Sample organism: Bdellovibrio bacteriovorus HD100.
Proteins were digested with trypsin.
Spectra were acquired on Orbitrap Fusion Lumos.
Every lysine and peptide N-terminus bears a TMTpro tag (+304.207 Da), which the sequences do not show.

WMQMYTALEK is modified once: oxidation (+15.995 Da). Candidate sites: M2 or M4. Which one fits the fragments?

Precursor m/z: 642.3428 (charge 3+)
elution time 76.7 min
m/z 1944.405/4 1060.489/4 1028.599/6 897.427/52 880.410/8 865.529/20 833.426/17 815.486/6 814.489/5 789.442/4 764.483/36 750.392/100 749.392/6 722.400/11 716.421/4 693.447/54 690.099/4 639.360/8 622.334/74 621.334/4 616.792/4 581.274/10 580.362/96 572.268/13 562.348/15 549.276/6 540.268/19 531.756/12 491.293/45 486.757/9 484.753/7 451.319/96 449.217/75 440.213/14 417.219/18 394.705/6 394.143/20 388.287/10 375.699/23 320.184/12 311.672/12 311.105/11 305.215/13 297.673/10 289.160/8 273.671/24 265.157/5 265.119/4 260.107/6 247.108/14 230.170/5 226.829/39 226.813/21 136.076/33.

The site that agrees with b2 at 622.334 and b3 at 750.392 is M4 and not M2. The site is M4, that is, WMQM(+15.99)YTALEK.

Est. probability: 0.99
Peak annotations: [(750.392, "b3"), (451.319, "y1"), (580.362, "y2"), (622.334, "b2"), (693.447, "y3"), (897.427, "b4"), (491.293, "b1"), (764.483, "y4"), (136.076, "Y immonium"), (865.529, "y5"), (833.426, "b4-CH4SO"), (562.348, "y2-H2O"), (247.108, "internal YT-H2O"), (305.215, "tag ion"), (722.400, "a3"), (311.105, "internal M(+15.99)Y"), (260.107, "internal MQ"), (1028.599, "y6"), (1060.489, "b5"), (265.119, "internal YT")]